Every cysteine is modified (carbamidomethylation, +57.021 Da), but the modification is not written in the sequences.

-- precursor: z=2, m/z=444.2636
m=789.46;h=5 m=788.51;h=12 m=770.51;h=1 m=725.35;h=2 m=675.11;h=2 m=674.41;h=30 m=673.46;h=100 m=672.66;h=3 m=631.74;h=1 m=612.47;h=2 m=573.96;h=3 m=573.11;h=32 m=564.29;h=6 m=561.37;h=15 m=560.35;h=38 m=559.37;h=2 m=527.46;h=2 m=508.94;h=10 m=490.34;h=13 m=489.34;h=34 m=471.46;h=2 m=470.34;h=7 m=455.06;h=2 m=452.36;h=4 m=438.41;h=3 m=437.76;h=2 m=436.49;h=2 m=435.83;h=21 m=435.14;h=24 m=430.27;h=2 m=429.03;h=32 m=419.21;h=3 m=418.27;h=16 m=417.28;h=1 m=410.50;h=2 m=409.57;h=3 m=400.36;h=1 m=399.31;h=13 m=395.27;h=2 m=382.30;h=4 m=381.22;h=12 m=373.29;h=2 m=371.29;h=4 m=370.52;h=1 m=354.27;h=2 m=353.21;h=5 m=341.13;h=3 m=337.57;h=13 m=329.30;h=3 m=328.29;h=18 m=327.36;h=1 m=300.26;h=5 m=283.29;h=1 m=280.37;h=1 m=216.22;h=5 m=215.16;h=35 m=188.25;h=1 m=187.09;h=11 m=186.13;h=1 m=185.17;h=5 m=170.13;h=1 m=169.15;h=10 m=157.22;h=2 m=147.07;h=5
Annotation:
ion	m/z
y7	673.46
y6	560.35
b2	215.16
y5	489.34
y7 iso1	674.41
p-H2O++	435.14
b3	328.29
y4	418.27
y6 iso1	561.37
y5 iso1	490.34
b4	399.31
y7++	337.57
y8	788.51
b4-H2O	381.22
a2	187.09
b5	470.34
y8 iso1	789.46
a3	300.26
y1	147.07
b4-H2O iso1	382.30
a4	371.29
b5-H2O	452.36
y4 iso1	419.21
Proposed peptide: VDLAAGTIK
Match confidence: 99%
Molecular formula: C39H70N10O13
Calculated monoisotopic mass: 886.5124 Da
Precursor mass error: +0.3 ppm
Bond coverage: 6 of 8
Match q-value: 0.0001
Protein match: Aldehyde ferredoxin oxidoreductase (B2M23_16025, A0AAC9W3R8)
Protein's organism: Eubacterium limosum

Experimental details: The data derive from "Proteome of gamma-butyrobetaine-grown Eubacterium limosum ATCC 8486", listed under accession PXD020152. Species: Eubacterium limosum. Sample conditions: strain: ATCC 8486; genome: CP019962.1; material: cells; treatment: gamma-butyrobetaine as growth substrate; dose: 50 mM; medium: defined anaerobic low salt medium. Proteins were digested with trypsin. Tandem mass spectra were obtained on Orbitrap Fusion. MS2 resolution: low (0.5 m/z tolerance).